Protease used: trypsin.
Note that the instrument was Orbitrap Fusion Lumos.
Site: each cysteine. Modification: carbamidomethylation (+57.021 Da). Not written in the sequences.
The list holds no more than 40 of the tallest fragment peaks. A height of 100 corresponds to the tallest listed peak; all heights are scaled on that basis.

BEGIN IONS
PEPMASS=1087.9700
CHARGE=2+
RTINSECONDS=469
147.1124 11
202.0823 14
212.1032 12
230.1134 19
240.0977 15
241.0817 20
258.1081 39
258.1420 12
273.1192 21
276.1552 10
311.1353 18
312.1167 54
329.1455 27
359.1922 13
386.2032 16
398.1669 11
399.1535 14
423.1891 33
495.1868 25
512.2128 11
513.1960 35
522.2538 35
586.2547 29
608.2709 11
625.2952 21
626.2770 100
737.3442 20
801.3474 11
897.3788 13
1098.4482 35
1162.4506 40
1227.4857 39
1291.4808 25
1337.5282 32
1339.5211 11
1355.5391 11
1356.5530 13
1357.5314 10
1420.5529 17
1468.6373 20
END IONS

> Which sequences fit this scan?
QEASNLLQESNCSQYM(+15.99)EK (99%)

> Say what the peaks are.
y(1) = 147.11; int. SN = 202.08; a(2) = 230.11; b(2)-18 = 240.10; b(2)-17 = 241.08; b(2) = 258.11; y(2)-18 = 258.14; int. ASN = 273.12; y(2) = 276.16; b(3)-18 = 311.14; b(3)-17 = 312.12; b(3) = 329.15; y(3)-64 = 359.19; int. ASNL = 386.20; b(4)-18 = 398.17; b(4)-17 = 399.15; y(3) = 423.19; b(5)-18 = 512.21; b(5)-17 = 513.20; y(4)-64 = 522.25; y(4) = 586.25; b(6)-18 = 625.30; b(6)-17 = 626.28; y(6)-64 = 737.34; y(6) = 801.35; y(7)-64 = 897.38; y(9)-64 = 1098.45; y(9) = 1162.45; y(10)-64 = 1227.49; y(10) = 1291.48; y(12)-64 = 1468.64

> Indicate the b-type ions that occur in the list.
b2 and b3.

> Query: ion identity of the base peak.
The signal at m/z 626.2770 is annotated b(6)-17: the first 6 residues (QEASNL), charge 1+ after loss of ammonia.